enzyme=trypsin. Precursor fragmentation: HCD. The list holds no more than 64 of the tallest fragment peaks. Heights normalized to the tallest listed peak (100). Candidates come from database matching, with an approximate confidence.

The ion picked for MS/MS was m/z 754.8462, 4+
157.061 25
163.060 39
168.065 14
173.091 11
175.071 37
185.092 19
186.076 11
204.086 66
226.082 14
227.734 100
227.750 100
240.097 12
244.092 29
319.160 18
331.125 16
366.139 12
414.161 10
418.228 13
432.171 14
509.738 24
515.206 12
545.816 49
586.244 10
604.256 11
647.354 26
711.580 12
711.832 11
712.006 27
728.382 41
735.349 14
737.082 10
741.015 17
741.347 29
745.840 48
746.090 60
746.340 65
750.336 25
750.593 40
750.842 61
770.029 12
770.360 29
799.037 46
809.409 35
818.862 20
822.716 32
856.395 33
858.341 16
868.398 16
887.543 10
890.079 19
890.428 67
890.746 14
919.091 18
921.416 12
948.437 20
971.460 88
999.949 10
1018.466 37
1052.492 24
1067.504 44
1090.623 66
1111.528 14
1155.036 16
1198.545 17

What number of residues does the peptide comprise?
31 residues.

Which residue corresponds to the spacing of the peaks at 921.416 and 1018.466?
gap=97.050; residue=proline (P); residue mass=97.053

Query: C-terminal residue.
Lysine (K)

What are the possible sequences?
SSSSTTASSSPSTIVHGAHSEPADSTEVGDK (prob. 0.99)

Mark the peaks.
b2-H2O	157.061
b2	175.071
b3-H2O	244.092
y3	319.160
b4-H2O	331.125
y4	418.228
b5-H2O	432.171
y10++	509.738
b7-H2O	604.256
y21+++	712.006
y7	735.349
y22+++	741.015
y22+++ isotope	741.347
y15++	750.336
parent-NH3++++	750.593
parent-NH3++++ isotope	750.842
y23+++	770.029
y23+++ isotope	770.360
y24+++	799.037
y16++	818.862
y25+++	822.716
y26+++	856.395
y17++	868.398
y27+++	890.079
y9	921.416
b21++	999.949
y10	1018.466
y21++	1067.504